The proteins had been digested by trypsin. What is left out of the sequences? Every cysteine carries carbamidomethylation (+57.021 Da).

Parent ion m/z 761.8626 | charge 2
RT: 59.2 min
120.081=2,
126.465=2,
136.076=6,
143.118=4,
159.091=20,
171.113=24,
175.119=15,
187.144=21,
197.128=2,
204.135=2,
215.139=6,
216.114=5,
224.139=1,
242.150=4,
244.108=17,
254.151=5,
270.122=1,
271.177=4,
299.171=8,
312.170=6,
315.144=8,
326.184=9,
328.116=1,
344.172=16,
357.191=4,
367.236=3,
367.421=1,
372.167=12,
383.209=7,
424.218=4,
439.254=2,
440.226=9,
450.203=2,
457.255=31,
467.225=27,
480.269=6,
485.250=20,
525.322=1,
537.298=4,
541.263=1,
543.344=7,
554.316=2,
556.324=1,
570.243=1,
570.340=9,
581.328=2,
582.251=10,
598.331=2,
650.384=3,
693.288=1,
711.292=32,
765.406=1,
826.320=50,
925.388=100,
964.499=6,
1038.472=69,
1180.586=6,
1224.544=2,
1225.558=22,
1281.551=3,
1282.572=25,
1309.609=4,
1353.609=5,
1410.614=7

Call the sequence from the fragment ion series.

The precursor appears at m/z 761.8626 with charge 2+; its neutral mass is 1521.711 Da.

In the y series, reading runs from the C-terminus and begins at water plus a proton (19.018):
y1 175.119: +156.101 = R
y3 467.225: +292.106 = a gap (could be E + Y, in either order)
y4 582.251: +115.026 = D
y5 711.292: +129.041 = E
y6 826.320: +115.028 = D
y7 925.388: +99.068 = V
y8 1038.472: +113.084 = L/I
y9 1224.544: +186.072 = W
Taking the last y ion from MH+ leaves 298.17 = an unassigned stretch

Reading the b ions from the N-terminus, with a proton (1.007) as the start:
b2 171.113: +170.106 = a gap (could be A + V, or G + L/I, in either order)
b3 242.150: +71.037 = A
b4 299.171: +57.021 = G
b5 485.250: +186.079 = W
b6 598.331: +113.081 = L/I

That gives <170.106>AGWLVDED<292.106>R; these steps do not settle the rest. I and L are not distinguished.

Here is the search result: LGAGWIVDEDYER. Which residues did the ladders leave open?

170.106 = LG (calculated 170.106)
292.106 = YE (calculated 292.106)
Total: 1521.710 Da calculated, 1521.711 Da from the precursor.

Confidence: 99%
Annotated peaks: 175.119 y(1) +R, 467.225 y(3) +YE, 582.251 y(4) +D, 711.292 y(5) +E, 826.320 y(6) +D, 925.388 y(7) +V, 1038.472 y(8) +I, 1224.544 y(9) +W, 171.113 b(2) +LG, 242.150 b(3) +A, 299.171 b(4) +G, 485.250 b(5) +W, 598.331 b(6) +I, 693.288 y(5)-H2O, 224.139 b(3)-H2O, 143.118 a(2), 271.177 a(4), 457.255 a(5), 570.340 a(6), 216.114 int(GW-CO), 244.108 int(GW), 315.144 int(AGW), 357.191 int(GWI), 372.167 int(GAGW), 136.076 imm Y, 159.091 imm W